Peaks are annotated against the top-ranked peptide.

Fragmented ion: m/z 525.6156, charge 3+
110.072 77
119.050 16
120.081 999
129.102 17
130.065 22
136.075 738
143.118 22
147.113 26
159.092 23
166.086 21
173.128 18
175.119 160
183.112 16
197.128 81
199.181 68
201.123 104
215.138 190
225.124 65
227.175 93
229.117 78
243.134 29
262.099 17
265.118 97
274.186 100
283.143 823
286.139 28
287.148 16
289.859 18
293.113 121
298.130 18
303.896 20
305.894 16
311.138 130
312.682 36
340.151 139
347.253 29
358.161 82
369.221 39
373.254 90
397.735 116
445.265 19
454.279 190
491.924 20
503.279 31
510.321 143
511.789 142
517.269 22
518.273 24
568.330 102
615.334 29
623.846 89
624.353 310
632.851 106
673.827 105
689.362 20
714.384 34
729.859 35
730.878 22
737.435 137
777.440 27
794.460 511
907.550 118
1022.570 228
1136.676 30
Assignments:
  175.119 y1
  274.186 y2
  373.254 y3
  510.321 y4
  624.353 y5
  312.682 y5²⁺
  737.435 y6
  369.221 y6²⁺
  794.460 y7
  397.735 y7²⁺
  907.550 y8
  454.279 y8²⁺
  1022.570 y9
  511.789 y9²⁺
  568.330 y10²⁺
  632.851 y11²⁺
  714.384 y12²⁺
  311.138 b2
  777.440 y7-NH3
  503.279 y9-NH3²⁺
  623.846 y11-H2O²⁺
  283.143 a2
  201.123 internal-LD-CO
  215.138 internal-EL-CO
  225.124 internal-EL-H2O
  229.117 internal-LD
  243.134 internal-EL
  265.118 internal-YE-CO
  286.139 internal-DLG
  293.113 internal-YE
  340.151 internal-ELD-H2O
  358.161 internal-ELD
  110.072 imm H
  120.081 imm F
  136.075 imm Y
Best candidate: FYELDLGLNHVVR (prob. 0.99)
PTMs: none | Chemical formula: C73H111N19O20 | Monoisotopic mass: 1573.8253 Da | Mass error: -0.2 ppm | From protein: Splicing factor 3B subunit 3 (SF3B3, Q15393) | Taxon: Homo sapiens

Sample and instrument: The sample analysed here came from Homo sapiens. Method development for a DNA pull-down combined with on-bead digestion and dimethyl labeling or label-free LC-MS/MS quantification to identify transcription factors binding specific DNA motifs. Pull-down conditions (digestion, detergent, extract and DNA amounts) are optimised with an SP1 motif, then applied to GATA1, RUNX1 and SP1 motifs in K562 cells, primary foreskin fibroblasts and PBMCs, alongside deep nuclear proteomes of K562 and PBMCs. Conditions of this sample: strain: K562; treatment: none (nuclear proteome); extract: nuclear extract, FASP digest; method: label-free, SAX fractionation; fraction: SAX pH 5. Spectra were acquired by HCD fragmentation.